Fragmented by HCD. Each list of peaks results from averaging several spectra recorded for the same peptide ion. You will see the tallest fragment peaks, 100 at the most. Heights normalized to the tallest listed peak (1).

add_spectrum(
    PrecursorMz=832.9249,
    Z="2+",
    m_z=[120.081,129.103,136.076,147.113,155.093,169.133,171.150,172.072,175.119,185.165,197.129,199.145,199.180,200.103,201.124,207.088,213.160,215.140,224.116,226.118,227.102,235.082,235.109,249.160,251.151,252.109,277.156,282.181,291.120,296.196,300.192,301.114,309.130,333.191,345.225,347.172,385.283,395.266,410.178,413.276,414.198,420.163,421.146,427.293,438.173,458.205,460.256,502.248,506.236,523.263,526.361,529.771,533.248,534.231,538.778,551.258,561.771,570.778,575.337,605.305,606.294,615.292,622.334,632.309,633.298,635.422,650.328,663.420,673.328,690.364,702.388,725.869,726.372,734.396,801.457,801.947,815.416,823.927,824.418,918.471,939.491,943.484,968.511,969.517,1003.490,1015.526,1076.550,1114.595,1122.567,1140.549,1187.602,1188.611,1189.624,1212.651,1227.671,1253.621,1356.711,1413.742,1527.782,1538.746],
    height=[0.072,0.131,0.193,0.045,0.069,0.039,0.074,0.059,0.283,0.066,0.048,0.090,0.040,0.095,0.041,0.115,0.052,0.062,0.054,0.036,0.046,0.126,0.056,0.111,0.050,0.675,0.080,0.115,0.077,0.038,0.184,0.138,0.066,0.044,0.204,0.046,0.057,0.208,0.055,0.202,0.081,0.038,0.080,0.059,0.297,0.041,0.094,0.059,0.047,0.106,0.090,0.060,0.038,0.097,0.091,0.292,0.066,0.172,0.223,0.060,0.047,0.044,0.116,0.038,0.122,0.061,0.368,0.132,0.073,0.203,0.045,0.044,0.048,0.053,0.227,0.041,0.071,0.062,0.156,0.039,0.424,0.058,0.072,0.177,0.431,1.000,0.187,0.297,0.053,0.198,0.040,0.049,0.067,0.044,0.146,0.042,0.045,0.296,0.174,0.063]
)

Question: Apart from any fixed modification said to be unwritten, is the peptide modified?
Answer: Yes, it is modified: carbamylation on M12.

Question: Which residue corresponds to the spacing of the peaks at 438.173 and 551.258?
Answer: Gap of 113.085 observed, consistent with residue mass 113.084 for leucine or isoleucine (L/I).

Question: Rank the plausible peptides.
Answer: HNGEIVPLDDIM(carb)LR 99%

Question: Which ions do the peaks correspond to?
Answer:
175.12	y1
575.34	y4
690.36	y5
918.47	y7
1015.53	y8
1114.60	y9
1227.67	y10
1356.71	y11
1413.74	y12
1527.78	y13
252.11	b2
309.13	b3
438.17	b4
551.26	b5
650.33	b6
673.33	y5-NH3
235.08	b2-NH3
291.12	b3-H2O
420.16	b4-H2O
421.15	b4-NH3
533.25	b5-H2O
534.23	b5-NH3
632.31	b6-H2O
633.30	b6-NH3
224.12	a2
410.18	a4
523.26	a5
622.33	a6
823.93	parent-H2O^2
824.42	parent-NH3^2
169.13	int. VP-CO
172.07	int. NG
185.17	int. IV-CO
197.13	int. VP
213.16	int. IV
301.11	int. NGE
414.20	int. NGEI